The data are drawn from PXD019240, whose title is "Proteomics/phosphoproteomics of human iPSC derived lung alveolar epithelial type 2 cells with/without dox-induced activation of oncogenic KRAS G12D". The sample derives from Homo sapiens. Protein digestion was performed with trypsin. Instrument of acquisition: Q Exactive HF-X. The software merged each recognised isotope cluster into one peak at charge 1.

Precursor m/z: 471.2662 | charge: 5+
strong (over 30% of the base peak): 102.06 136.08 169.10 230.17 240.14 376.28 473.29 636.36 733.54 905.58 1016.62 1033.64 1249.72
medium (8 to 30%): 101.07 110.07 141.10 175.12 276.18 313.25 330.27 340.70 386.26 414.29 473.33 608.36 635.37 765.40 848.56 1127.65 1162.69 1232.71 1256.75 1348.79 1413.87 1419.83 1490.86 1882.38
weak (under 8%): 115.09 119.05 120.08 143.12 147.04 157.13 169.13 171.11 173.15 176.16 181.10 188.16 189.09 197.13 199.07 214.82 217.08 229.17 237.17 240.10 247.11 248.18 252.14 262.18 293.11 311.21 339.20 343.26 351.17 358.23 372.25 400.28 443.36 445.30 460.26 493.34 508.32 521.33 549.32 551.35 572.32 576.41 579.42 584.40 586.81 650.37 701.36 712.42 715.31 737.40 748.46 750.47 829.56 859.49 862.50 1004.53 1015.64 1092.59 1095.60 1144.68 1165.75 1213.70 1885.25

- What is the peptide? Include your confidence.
  DK(tmt)YEPAAVSEQGDK(tmt)K(tmt)
How sure: fairly confident, 95%

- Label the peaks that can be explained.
  101.07 Q immonium, 102.06 E immonium, 136.08 Y immonium, 141.10 internal-PA-CO, 143.12 internal-AV-CO, 169.10 internal-PA, 171.11 internal-AV, 189.09 internal-SE-CO, 199.07 internal-SE-H2O, 217.08 internal-SE, 230.17 whole tag, 240.14 internal-PAA, 293.11 internal-YE, 339.20 internal-PAAV, 376.28 y1, 445.30 a2, 473.29 b2, 493.34 internal-K(tmt)Y-CO, 508.32 y5-H2O(2+), 521.33 internal-K(tmt)Y, 586.81 b9-H2O(2+), 608.36 a3, 636.36 b3, 650.37 internal-K(tmt)YE, 733.54 y2, 737.40 a4, 765.40 b4, 848.56 y3, 905.58 y4, 1004.53 b7, 1015.64 y5-H2O, 1016.62 y5-NH3, 1033.64 y5, 1144.68 y6-H2O, 1162.69 y6, 1249.72 y7, 1348.79 y8, 1419.83 y9, 1490.86 y10

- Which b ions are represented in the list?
  b2, b3, b4 and b7.